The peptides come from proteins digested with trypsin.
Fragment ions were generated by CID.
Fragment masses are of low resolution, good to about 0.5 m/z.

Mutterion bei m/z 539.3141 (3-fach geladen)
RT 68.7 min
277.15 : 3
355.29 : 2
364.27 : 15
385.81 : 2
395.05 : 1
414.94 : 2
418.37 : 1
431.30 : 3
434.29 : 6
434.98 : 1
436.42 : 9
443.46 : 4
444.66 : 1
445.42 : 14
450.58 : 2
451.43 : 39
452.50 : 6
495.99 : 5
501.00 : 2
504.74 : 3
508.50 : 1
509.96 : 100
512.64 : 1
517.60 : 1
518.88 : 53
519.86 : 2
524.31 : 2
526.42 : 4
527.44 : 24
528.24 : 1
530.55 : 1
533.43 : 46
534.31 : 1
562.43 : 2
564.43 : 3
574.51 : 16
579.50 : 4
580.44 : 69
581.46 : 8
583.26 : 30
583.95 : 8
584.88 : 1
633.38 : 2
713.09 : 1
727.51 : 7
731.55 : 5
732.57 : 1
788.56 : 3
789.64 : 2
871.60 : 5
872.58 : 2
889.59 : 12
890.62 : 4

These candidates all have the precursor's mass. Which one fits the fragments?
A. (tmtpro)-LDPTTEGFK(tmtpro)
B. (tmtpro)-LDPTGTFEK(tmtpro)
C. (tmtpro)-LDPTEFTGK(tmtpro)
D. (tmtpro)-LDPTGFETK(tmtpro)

B, (tmtpro)-LDPTGTFEK(tmtpro). Ion matches (b and y): 5 for A, 11 for B, 6 for C and 8 for D.

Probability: 0.99
Peak annotations: 509.96 -> b7-18^2, 580.44 -> y2, 518.88 -> b7^2, 533.43 -> b2, 451.43 -> y1, 583.26 -> b8^2, 574.51 -> b8-18^2, 364.27 -> y3^2, 445.42 -> b6^2, 889.59 -> b6, 436.42 -> b6-18^2, 581.46 -> y2 M+1, 727.51 -> y3, 452.50 -> y1 M+1, 871.60 -> b6-18, 731.55 -> b4, 443.46 -> y5^2, 890.62 -> b6 M+1, 788.56 -> b5, 385.81 -> b5-18^2, 562.43 -> y2-18, 872.58 -> b6-18 M+1, 789.64 -> b5 M+1, 534.31 -> b2 M+1, 732.57 -> b4 M+1